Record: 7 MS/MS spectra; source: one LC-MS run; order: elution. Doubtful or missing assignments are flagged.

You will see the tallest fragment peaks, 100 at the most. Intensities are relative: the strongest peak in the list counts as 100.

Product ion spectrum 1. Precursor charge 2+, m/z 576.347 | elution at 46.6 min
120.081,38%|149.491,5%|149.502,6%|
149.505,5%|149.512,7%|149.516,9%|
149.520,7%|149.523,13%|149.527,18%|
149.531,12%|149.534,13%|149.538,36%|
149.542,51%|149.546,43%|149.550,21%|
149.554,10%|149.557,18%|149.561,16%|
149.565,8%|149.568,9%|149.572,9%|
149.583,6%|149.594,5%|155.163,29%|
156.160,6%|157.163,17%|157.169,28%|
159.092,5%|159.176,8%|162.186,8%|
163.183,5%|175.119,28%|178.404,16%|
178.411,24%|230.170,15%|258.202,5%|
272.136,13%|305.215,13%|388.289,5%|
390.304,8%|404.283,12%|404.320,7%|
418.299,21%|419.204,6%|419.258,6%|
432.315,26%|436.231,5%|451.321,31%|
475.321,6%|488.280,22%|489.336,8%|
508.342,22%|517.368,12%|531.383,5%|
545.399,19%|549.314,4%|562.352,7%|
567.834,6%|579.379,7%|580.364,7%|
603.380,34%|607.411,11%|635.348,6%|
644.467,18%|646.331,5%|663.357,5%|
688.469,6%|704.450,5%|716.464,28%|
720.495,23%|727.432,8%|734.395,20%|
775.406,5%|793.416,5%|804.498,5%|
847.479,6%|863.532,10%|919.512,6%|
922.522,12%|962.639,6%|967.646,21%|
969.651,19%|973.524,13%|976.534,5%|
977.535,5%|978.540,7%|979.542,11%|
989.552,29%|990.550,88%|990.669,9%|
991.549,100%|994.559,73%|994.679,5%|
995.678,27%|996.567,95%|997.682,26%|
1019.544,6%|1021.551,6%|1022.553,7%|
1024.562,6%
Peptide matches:
#1 [TMTpro]-IANLFNR	0.80
What each peak is: 175.119 -> y1, 436.231 -> y3, 549.314 -> y4, 663.357 -> y5, 734.395 -> y6, 418.299 -> b1, 489.336 -> b2, 603.380 -> b3, 716.464 -> b4, 863.532 -> b5, 272.136 -> y2-NH3, 419.204 -> y3-NH3, 646.331 -> y5-NH3, 390.304 -> a1, 688.469 -> a4, 567.834 -> precursor-NH3++, 120.081 -> F immonium, 305.215 -> tag ion

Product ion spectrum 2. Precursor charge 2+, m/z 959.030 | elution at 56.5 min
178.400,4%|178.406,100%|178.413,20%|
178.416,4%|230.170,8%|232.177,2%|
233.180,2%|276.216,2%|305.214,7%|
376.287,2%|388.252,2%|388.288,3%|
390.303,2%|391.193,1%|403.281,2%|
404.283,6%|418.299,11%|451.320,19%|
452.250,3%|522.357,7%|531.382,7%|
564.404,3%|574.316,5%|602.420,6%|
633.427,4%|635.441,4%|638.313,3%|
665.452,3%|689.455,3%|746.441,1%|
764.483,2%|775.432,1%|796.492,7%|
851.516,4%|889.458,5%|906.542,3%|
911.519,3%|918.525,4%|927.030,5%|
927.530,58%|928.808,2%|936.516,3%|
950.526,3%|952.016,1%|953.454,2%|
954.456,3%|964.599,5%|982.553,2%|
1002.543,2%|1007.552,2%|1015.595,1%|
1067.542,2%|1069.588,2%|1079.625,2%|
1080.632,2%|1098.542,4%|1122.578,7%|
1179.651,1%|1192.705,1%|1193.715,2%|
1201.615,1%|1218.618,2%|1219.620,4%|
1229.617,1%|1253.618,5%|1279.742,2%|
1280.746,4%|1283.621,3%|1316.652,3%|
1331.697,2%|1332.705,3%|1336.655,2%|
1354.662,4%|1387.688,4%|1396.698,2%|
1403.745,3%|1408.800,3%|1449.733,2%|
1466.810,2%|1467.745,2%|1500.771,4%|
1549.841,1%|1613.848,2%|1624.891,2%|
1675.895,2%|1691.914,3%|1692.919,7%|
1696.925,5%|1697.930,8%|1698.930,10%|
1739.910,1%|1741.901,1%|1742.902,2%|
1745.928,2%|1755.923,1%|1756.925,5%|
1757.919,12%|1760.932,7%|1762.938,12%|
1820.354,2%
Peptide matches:
#1 [TMTpro]-M[Oxidation]ADSLDLSELAK[TMTpro]	0.90
Modifications: a TMTpro tag on the N-terminus, oxidation on M1 and a TMTpro tag on K12
Calculated monoisotopic mass: 1916.0422 Da
Share of listed intensity explained: 17%
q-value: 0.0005
Cleavage: one end was not made by the enzyme
What each peak is: 451.320 -> y1, 522.357 -> y2, 635.441 -> y3, 764.483 -> y4, 851.516 -> y5, 964.599 -> y6, 1079.625 -> y7, 1192.705 -> y8, 1279.742 -> y9, 452.250 -> b1, 638.313 -> b3, 953.454 -> b6, 574.316 -> b3-CH4SO, 889.458 -> b6-CH4SO, 1002.543 -> b7-CH4SO, 1218.618 -> b9-CH4SO, 1331.697 -> b10-CH4SO, 927.030 -> precursor-CH4SO++, 305.214 -> tag ion, 1080.632 -> y7 iso1, 1193.715 -> y8 iso1, 1332.705 -> b10-CH4SO iso1

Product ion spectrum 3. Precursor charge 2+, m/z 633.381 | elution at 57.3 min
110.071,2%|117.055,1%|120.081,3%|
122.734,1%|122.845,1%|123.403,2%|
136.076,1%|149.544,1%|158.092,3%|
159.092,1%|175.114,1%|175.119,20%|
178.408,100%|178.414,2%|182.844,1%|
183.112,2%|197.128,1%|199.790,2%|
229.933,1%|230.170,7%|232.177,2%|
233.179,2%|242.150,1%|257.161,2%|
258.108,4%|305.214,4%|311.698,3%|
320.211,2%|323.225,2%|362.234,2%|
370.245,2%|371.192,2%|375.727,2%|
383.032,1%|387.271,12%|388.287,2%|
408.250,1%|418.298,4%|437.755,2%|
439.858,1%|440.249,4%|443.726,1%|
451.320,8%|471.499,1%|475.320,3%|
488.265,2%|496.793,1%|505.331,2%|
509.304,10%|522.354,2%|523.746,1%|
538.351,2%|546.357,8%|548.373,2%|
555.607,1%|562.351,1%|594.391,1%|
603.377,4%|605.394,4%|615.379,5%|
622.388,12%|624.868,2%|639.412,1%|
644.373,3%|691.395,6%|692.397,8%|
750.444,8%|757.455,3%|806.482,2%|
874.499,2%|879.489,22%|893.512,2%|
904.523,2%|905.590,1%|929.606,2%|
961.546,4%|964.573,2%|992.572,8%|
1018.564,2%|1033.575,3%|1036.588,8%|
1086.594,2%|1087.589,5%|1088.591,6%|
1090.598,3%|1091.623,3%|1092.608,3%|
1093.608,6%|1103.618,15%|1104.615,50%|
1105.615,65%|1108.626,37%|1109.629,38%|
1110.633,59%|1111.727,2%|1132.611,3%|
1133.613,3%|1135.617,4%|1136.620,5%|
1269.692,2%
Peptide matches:
#1 [TMTpro]-GFIQELVR	0.99
Modifications: a TMTpro tag on the N-terminus
Calculated monoisotopic mass: 1264.7464 Da
Share of listed intensity explained: 17%
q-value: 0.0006
Cleavage: one end was not made by the enzyme
What each peak is: 175.119 -> y1, 387.271 -> y3, 644.373 -> y5, 757.455 -> y6, 904.523 -> y7, 362.234 -> b1, 509.304 -> b2, 622.388 -> b3, 750.444 -> b4, 879.489 -> b5, 992.572 -> b6, 158.092 -> y1-NH3, 257.161 -> y2-NH3, 370.245 -> y3-NH3, 594.391 -> a3, 964.573 -> a6, 624.868 -> precursor-NH3++, 120.081 -> F immonium, 305.214 -> tag ion

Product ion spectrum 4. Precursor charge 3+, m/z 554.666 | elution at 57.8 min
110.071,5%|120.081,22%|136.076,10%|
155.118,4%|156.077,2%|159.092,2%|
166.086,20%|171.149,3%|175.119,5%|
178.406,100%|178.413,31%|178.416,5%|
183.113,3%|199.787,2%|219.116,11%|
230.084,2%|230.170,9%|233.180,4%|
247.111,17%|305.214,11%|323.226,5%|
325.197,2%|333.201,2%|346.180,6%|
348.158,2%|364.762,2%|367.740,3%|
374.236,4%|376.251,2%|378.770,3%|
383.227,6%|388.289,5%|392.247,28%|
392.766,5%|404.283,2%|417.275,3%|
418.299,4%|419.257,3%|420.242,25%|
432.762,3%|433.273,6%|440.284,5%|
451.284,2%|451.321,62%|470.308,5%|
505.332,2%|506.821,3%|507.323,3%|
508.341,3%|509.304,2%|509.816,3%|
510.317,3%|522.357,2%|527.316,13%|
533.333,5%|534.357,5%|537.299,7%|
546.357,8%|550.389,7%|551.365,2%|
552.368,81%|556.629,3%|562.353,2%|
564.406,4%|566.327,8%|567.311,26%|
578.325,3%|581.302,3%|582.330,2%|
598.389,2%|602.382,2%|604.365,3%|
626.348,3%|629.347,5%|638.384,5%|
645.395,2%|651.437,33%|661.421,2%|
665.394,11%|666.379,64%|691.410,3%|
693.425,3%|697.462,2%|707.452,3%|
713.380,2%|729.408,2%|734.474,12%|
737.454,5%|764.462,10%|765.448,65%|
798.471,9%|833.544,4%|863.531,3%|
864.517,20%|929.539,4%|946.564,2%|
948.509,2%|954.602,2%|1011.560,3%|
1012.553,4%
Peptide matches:
#1 [TMTpro]-N[Deamidated]FVVVM[Oxidation]VTK[TMTpro]	0.99
Modifications: a TMTpro tag on the N-terminus, deamidation on N1, oxidation on M6 and a TMTpro tag on K9
Calculated monoisotopic mass: 1660.9719 Da
Share of listed intensity explained: 55%
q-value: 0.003
What each peak is: 451.321 -> y1, 552.368 -> y2, 651.437 -> y3, 798.471 -> y4, 420.242 -> b1, 567.311 -> b2, 666.379 -> b3, 765.448 -> b4, 864.517 -> b5, 1011.560 -> b6, 534.357 -> y2-H2O, 734.474 -> y4-CH4SO, 833.544 -> y5-CH4SO, 392.247 -> a1, 638.384 -> a3, 737.454 -> a4, 533.333 -> precursor-CH4SO+++, 219.116 -> internal VM[Oxidation]-CO, 247.111 -> internal VM[Oxidation], 346.180 -> internal VVM[Oxidation], 348.158 -> internal M[Oxidation]VT, 120.081 -> F immonium, 305.214 -> tag ion

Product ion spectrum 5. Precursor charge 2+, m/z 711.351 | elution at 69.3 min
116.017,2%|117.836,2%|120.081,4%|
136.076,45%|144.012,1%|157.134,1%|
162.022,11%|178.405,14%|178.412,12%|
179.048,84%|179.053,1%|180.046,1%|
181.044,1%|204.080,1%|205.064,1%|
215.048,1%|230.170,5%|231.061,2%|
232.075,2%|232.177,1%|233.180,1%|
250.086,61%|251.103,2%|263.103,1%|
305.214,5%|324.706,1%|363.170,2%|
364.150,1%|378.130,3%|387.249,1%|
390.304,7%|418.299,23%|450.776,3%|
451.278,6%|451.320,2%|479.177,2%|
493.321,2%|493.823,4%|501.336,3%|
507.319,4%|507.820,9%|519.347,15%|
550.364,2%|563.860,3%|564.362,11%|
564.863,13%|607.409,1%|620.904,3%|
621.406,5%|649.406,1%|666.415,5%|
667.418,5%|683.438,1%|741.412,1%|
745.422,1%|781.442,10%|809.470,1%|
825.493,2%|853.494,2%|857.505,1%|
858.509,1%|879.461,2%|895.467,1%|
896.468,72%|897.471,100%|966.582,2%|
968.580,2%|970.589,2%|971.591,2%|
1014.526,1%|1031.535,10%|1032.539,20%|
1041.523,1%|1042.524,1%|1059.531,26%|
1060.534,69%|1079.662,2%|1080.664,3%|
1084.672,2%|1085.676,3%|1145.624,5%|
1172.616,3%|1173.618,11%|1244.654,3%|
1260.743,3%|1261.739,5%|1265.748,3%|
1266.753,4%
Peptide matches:
#1 [TMTpro]-ITFDDYIAC[Carbamidomethyl]	0.99
Modifications: a TMTpro tag on the N-terminus and carbamidomethylation on C9
Calculated monoisotopic mass: 1420.6869 Da
Share of listed intensity explained: 50%
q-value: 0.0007
Cleavage: one end was not made by the enzyme
What each peak is: 179.048 -> y1, 250.086 -> y2, 363.170 -> y3, 418.299 -> b1, 519.347 -> b2, 666.415 -> b3, 781.442 -> b4, 896.468 -> b5, 1059.531 -> b6, 1172.616 -> b7, 232.075 -> y2-H2O, 501.336 -> b2-H2O, 1041.523 -> b6-H2O, 390.304 -> a1, 1031.535 -> a6, 231.061 -> internal DD, 263.103 -> internal FD, 364.150 -> internal TFD, 378.130 -> internal FDD, 479.177 -> internal TFDD, 120.081 -> F immonium, 136.076 -> Y immonium, 305.214 -> tag ion, 1042.524 -> b6-H2O iso1

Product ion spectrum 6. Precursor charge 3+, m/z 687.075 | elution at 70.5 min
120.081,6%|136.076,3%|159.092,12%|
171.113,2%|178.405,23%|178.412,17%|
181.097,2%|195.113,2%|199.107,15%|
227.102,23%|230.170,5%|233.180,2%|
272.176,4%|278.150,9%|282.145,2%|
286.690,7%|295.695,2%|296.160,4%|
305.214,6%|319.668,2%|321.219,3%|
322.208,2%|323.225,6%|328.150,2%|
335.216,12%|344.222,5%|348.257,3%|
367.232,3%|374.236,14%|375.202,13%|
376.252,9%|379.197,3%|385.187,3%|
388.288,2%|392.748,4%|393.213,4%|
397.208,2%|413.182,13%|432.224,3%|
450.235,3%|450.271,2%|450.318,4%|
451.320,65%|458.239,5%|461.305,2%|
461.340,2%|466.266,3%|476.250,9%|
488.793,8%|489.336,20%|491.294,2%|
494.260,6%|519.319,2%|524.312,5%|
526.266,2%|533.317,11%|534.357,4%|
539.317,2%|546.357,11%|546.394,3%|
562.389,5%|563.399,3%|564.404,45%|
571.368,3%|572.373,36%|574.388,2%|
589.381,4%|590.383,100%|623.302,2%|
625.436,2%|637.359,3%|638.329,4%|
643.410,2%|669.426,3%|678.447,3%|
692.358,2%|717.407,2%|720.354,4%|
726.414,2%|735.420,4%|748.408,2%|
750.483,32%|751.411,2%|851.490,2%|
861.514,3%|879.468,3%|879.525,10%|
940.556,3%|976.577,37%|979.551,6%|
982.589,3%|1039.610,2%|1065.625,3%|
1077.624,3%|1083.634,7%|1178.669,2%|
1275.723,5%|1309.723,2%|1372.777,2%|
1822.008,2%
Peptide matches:
#1 [TMTpro]-ALTPPPTTPEWIK[TMTpro]	0.99
Modifications: a TMTpro tag on the N-terminus and a TMTpro tag on K13
Calculated monoisotopic mass: 2058.2011 Da
Share of listed intensity explained: 67%
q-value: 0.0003
Cleavage: one end was not made by the enzyme
What each peak is: 451.320 -> y1, 564.404 -> y2, 750.483 -> y3, 879.525 -> y4, 976.577 -> y5, 488.793 -> y5++, 1077.624 -> y6, 539.317 -> y6++, 1178.669 -> y7, 1275.723 -> y8, 1372.777 -> y9, 735.420 -> y10++, 376.252 -> b1, 489.336 -> b2, 590.383 -> b3, 982.589 -> b7, 1083.634 -> b8, 1309.723 -> b10, 546.394 -> y2-H2O, 367.232 -> y3-NH3++, 861.514 -> y4-H2O, 726.414 -> y10-H2O++, 572.373 -> b3-H2O, 669.426 -> b4-H2O, 1065.625 -> b8-H2O, 348.257 -> a1, 461.340 -> a2, 562.389 -> a3, 171.113 -> internal TP-CO, 181.097 -> internal TP-H2O, 195.113 -> internal PP, 199.107 -> internal TP, 227.102 -> internal PE, 278.150 -> internal TPP-H2O, 296.160 -> internal TPP, 328.150 -> internal TPE, 393.213 -> internal TPPP, 397.208 -> internal PPTT, 413.182 -> internal PEW, 494.260 -> internal PPPTT, 526.266 -> internal PEWI, 623.302 -> internal PPTTPE, 159.092 -> W immonium, 305.214 -> tag ion

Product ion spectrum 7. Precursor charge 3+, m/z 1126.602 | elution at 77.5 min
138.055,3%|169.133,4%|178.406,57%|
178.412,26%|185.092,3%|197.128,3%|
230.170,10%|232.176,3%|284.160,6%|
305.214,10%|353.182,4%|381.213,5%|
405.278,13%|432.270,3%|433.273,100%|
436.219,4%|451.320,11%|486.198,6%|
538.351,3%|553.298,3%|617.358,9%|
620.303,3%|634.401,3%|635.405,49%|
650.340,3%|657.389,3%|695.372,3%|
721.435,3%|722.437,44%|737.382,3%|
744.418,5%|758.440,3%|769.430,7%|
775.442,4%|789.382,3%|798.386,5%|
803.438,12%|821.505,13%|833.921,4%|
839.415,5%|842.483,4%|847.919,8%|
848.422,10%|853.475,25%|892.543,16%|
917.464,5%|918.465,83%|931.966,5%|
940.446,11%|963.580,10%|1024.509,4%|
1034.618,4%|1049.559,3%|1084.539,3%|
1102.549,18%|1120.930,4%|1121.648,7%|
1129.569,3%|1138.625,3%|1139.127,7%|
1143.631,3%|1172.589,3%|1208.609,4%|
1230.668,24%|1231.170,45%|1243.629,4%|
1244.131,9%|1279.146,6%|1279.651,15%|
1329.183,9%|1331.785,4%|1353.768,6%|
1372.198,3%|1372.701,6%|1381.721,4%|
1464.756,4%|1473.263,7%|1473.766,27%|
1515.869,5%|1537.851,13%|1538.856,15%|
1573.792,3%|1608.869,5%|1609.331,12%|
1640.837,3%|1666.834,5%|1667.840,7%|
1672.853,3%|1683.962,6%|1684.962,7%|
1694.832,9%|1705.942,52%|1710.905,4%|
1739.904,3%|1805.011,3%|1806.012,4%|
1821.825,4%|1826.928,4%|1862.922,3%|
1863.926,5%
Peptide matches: no peptide assigned

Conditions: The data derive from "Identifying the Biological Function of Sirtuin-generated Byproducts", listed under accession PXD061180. The biological material was derived from Homo sapiens. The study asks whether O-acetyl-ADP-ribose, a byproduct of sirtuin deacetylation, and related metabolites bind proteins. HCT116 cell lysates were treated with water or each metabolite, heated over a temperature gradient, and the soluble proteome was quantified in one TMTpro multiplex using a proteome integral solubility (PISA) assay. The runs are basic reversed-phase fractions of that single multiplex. Recorded for this sample: strain: HCT116; material: cell lysate; extract: soluble fraction after 48-58 °C heat gradient; multiplexed treatments: water control, O-acetyl-ADP-ribose, ADP-ribose, nicotinamide, NAD, AMP (1 mM each). Protease: trypsin. Spectra were acquired by HCD fragmentation; the instrument was Orbitrap Fusion Lumos.